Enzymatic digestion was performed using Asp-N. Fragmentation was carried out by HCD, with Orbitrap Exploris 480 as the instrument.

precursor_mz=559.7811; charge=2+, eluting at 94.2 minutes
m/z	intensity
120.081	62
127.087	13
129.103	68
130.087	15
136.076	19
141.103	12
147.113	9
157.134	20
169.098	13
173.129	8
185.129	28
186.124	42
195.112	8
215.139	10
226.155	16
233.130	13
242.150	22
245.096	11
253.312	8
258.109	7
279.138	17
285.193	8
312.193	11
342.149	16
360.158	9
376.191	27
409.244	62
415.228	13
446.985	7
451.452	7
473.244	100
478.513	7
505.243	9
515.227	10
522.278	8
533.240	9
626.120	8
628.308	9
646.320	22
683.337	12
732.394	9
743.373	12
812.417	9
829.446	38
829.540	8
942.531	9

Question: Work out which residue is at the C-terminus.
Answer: The residue is leucine or isoleucine (L/I).

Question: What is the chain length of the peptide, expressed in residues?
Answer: Number of residues: 11.

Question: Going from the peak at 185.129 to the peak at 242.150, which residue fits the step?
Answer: The spacing of 57.021 matches glycine (G), whose residue mass is 57.021.

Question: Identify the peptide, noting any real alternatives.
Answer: LAGAEGFPPM(+15.99)L 99%

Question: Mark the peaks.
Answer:
  473.244 y4
  120.081 immonium F
  409.244 y4-64
  185.129 b2
  376.191 y3
  646.320 b7
  242.150 b3
  157.134 a2
  279.138 y2
  342.149 int(PPM(+15.99))
  743.373 b8
  312.193 y3-64
  215.139 y2-64
  628.308 b7-18
  258.109 int(GAE)

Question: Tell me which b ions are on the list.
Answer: b2, b3, b7 and b8.

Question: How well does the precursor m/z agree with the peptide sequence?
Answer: That is an error of -0.1 ppm, since the calculated m/z is 559.7812.

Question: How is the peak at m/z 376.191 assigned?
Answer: m/z 376.191: y3, the last 3 residues (PML), charge 1+.